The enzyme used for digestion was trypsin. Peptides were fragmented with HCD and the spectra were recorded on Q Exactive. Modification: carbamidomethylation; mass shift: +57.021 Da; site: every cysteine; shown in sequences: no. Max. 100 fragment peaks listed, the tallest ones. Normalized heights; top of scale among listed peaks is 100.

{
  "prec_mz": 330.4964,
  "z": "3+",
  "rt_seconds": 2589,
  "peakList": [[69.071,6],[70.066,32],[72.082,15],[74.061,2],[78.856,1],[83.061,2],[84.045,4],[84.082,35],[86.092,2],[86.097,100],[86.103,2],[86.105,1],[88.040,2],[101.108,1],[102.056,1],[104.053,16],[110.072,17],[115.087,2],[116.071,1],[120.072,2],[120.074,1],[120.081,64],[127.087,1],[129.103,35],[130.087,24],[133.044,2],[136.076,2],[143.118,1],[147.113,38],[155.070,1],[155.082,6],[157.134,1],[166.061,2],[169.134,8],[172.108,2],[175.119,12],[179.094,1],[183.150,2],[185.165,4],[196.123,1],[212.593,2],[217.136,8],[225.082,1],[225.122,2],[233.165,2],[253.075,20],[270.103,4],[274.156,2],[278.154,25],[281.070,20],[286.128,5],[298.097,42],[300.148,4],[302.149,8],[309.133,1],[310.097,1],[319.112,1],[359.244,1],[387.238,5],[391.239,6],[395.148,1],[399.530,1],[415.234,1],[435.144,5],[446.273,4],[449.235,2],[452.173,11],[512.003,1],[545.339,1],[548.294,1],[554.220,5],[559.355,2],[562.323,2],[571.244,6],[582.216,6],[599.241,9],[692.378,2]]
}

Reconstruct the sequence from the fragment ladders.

Precursor: m/z 330.4964; charge: 3+; neutral mass: 988.467 Da.

We read the y series from the C-terminus, starting from water plus a proton (19.018):
y1 147.113: +128.095 = K
y2 278.154: +131.041 = M
y3 391.239: +113.085 = L/I
y? 692.378: +301.139 = a gap, not read here
Mass difference, last y ion to MH+: 297.10 = a gap that fits C(+57.02) + H (order open)

b ions, from the N-terminus, starting at a proton (1.007):
b2 298.097: +297.090 = a gap that fits C(+57.02) + H (order open)
b3 395.148: +97.051 = P
b4 452.173: +57.025 = G
b5 599.241: +147.068 = F
MH+ - H2O - last b ion: 372.22 = a gap, not read here

So far the sequence reads [297.090]PGFLMK, with masses in place of the unread parts. Mass does not tell L from I, so L stands for either.

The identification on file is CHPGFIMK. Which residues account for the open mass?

The gap of 297.090 is C(cam)H, calculated 297.090.
Its calculated mass is 988.462 Da, and the precursor gives 988.467.

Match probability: 0.99
Matched peaks:
86.097  imm. L/I
120.081  imm. F
298.097  b2
147.113  y1
84.082  imm. K-NH3
129.103  y1-H2O
70.066  imm. P
278.154  y2
130.087  y1-NH3
110.072  imm. H
104.053  imm. M
452.173  b4
599.241  b5
302.149  int PGF
155.082  int PG
391.239  y3
571.244  a5
270.103  a2
692.378  y6
74.061  y1^2+
133.044  a1
395.148  b3
196.123  y3^2+
415.234  int PGFI
101.108  imm. K
127.087  int PG-CO